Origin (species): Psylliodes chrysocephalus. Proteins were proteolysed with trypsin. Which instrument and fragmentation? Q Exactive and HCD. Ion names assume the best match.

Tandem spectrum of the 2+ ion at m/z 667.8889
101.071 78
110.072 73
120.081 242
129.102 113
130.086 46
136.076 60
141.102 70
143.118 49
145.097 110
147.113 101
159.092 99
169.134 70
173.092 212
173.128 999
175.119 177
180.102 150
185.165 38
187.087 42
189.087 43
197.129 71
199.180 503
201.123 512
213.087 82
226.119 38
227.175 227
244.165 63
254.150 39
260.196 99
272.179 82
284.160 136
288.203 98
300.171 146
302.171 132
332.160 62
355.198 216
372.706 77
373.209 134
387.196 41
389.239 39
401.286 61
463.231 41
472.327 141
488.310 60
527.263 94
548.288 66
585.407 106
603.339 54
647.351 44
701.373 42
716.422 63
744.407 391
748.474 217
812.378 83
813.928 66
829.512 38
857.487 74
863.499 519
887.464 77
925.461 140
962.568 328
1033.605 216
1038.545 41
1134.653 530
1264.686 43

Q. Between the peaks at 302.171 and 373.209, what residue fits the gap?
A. Measured gap 71.038 versus residue mass 71.037: a match to alanine (A).

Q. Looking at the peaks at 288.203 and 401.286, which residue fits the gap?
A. Observed 113.083, residue mass 113.084, matched to leucine or isoleucine (L/I).

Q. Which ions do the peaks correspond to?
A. {"y1+": 175.119, "y2+": 288.203, "y3+": 401.286, "y4+": 472.327, "y5+": 585.407, "y6+": 748.474, "y7+": 863.499, "y8+": 962.568, "y9+": 1033.605, "y10+": 1134.653, "b2+": 201.123, "b3+": 302.171, "b4+": 373.209, "b3-H2O+": 284.160, "b4-H2O+": 355.198, "a2+": 173.128, "TA-CO internal": 145.097, "TA internal": 173.092, "Imm-Y": 136.076}

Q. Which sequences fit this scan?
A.
1. TVTAVDYLAIIR	secure, 99%
Apparently also in the isolation window: LIFPQHSNSFLLDVELK/3 at m/z 667.37, with y1+ 147.113, b2+ 227.175, y2+ 260.196, y3+ 389.239, y4+ 488.310, y5+ 603.339, y6+ 716.422, y11+ 1264.686